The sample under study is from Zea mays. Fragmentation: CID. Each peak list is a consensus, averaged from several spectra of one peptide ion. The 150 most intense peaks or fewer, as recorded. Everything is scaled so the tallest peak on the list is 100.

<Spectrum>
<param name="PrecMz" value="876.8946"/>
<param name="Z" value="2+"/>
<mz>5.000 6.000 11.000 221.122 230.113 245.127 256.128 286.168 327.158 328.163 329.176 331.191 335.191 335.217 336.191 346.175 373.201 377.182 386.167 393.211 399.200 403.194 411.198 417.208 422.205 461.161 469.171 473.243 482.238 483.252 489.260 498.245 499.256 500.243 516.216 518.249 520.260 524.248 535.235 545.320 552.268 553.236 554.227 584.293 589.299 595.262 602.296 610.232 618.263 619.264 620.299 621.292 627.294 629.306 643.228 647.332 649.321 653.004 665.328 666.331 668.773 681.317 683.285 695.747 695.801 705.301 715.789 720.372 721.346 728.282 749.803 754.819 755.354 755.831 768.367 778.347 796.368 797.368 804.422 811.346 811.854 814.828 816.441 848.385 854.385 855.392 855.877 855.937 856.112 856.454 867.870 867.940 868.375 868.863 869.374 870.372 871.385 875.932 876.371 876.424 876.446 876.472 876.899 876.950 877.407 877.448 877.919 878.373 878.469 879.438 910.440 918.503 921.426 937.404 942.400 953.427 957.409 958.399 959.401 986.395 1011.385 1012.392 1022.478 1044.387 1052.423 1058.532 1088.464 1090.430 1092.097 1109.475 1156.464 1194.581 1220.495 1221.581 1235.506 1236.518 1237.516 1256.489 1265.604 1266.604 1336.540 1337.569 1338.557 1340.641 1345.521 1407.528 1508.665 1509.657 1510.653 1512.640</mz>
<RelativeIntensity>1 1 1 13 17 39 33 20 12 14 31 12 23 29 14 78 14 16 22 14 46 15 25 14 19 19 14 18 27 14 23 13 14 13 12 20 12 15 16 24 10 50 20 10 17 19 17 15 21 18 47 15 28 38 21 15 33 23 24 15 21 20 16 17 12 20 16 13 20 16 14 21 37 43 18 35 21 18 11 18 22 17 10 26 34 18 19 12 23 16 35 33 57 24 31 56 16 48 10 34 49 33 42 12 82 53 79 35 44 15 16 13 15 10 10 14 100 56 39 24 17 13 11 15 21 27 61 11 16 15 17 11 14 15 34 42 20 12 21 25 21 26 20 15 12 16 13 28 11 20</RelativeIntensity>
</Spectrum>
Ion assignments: y3+ +STK 335.19 | y4+ +Y 498.25 | y5+ +E 627.29 | y6+ +Q 755.35 | y7+ +D 870.37 | y8+ +S 957.41 | y9+ +M 1088.46 | y10+ +F 1235.51 | y10++ 618.26 | y11+ +T 1336.54 | y11++ 668.77 | y13+ +TA 1508.67 | y13++ 754.82 | y14++ +I 811.35 | b2+ +MI 245.13 | b3+ +T 346.18 | b4+ +A 417.21 | b5+ +T 518.25 | b6+ +F 665.33 | b7+ +M 796.37 | y12-NH3++ 695.80 | b3-H2O+ 328.16 | b4-H2O+ 399.20 | b5-H2O+ 500.24 | b6-H2O+ 647.33 | b7-H2O+ 778.35 | b10-NH3+ 1109.48 | a7+ 768.37 | parent-H2O++ 867.87 | parent-NH3++ 868.38 | int. ITA 286.17 | b6+ isotope 666.33 | b7+ isotope 797.37 | y14++ isotope 811.85 | parent-NH3++ isotope 868.86 | parent-NH3++ 2nd isotope 869.37 | y7+ isotope 871.39 | y8+ isotope 958.40 | y8+ 2nd isotope 959.40 | y10+ isotope 1236.52 | y10+ 2nd isotope 1237.52
Sequence: MITATFMSDQEYSTK [0.99]
Elemental formula: C75H117N17O27S2 | Share of listed intensity explained: 35% | Bond coverage: 12 of 14 | Stretches of unproven order: S13-K15